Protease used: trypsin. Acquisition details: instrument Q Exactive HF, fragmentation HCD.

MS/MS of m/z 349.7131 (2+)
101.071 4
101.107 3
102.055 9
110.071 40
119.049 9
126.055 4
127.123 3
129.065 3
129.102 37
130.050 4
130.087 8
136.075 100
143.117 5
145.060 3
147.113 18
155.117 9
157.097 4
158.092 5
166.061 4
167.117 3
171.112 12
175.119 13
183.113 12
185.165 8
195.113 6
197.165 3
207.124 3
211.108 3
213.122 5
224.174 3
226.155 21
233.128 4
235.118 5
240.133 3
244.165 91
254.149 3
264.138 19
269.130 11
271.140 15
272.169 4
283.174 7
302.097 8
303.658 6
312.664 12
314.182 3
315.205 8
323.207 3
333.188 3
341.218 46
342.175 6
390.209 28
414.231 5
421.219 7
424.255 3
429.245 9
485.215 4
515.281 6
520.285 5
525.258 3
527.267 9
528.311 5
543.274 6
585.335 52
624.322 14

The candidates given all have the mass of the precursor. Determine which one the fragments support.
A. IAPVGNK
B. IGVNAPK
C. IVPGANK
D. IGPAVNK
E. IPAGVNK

The answer is IGVNAPK, option B. Match counts for b and y ions: 2 for A, 7 for B, 3 for C, 4 for D and 2 for E.

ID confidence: 99%
Peak labels:
y1	147.113
y2	244.165
y3	315.205
y4	429.245
y5	528.311
y6	585.335
b2	171.112
y1-H2O	129.102
y1-NH3	130.087
y2-H2O	226.155
a2	143.117
int(GVN)	271.140
int(GVNA)	342.175
Imm-K	101.107